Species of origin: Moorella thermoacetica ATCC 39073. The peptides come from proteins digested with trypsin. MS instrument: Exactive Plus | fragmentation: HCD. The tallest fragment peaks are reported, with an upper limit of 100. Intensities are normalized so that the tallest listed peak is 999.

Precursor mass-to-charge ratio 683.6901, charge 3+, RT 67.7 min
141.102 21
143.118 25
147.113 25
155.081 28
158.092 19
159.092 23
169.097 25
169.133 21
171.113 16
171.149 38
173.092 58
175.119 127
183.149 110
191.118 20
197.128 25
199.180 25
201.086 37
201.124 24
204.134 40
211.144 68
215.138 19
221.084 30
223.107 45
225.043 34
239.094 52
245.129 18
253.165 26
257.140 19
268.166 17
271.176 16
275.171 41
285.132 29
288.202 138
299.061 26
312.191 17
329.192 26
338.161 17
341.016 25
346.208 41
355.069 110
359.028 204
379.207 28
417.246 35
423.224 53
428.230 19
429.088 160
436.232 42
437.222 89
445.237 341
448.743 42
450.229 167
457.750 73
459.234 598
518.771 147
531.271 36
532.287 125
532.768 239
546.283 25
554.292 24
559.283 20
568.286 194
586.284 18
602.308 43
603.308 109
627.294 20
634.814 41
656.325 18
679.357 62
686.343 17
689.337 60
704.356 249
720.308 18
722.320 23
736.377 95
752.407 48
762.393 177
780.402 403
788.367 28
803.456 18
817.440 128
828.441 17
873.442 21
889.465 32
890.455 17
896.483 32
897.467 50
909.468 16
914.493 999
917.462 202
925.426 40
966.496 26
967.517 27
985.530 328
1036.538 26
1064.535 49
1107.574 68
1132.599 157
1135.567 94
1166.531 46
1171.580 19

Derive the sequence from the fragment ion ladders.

The neutral mass calculated from the precursor m/z 683.6901 and charge 3+ is 2048.048 Da.

y series read C-terminus first; origin at water plus a proton (19.018):
y1 175.119: +156.101 = R
y2 288.202: +113.083 = L/I
y3 417.246: +129.044 = E
y4 546.283: +129.037 = E
y5 603.308: +57.025 = G
y6 704.356: +101.048 = T
y7 817.440: +113.084 = L/I
y8 914.493: +97.053 = P
y9 985.530: +71.037 = A
y10 1132.599: +147.069 = F
From the last y ion to the whole peptide (MH+): 916.46 = residues not identified by this step

Beginning at a proton (1.007), read the b ions from the N-terminus:
b? 532.287: +531.280 = residues not identified by this step
b? 679.357: +147.070 = F
b? 780.402: +101.045 = T
b? 917.462: +137.060 = H
b? 1064.535: +147.073 = F
b? 1135.567: +71.032 = A

Reading, N- to C-terminus: [531.280 Da]FTHFAPLTGEELR (unresolved stretches are given as masses). Mass does not tell L from I, so L stands for either.

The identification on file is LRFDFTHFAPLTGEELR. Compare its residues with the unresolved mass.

LRFD weighs 531.281, for the gap of 531.280.
The peptide's calculated mass is 2048.048 Da.

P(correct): 99%
Identified fragments: 141.102 int(AP-CO); 158.092 y1-NH3; 169.097 int(AP); 175.119 y1; 183.149 int(PL-CO); 197.128 int(LT-H2O); 211.144 int(PL); 215.138 int(LT); 253.165 b2-NH3; 257.140 int(HF-CO); 271.176 y2-NH3; 285.132 int(HF); 288.202 y2; 312.191 int(PLT); 417.246 y3; 448.743 y8-H2O++; 450.229 b7-H2O++; 457.750 y8++; 459.234 b7++; 532.287 b4; 532.768 b8++; 546.283 y4; 559.283 b9-H2O++; 568.286 b9++; 586.284 y5-NH3; 603.308 y5; 627.294 int(PLTGEE); 679.357 b5; 686.343 y6-H2O; 704.356 y6; 752.407 a6; 762.393 b6-H2O; 780.402 b6; 817.440 y7; 889.465 a7; 896.483 y8-H2O; 897.467 y8-NH3; 914.493 y8; 917.462 b7; 967.517 y9-H2O; 985.530 y9; 1036.538 a8; 1064.535 b8; 1107.574 a9; 1132.599 y10; 1135.567 b9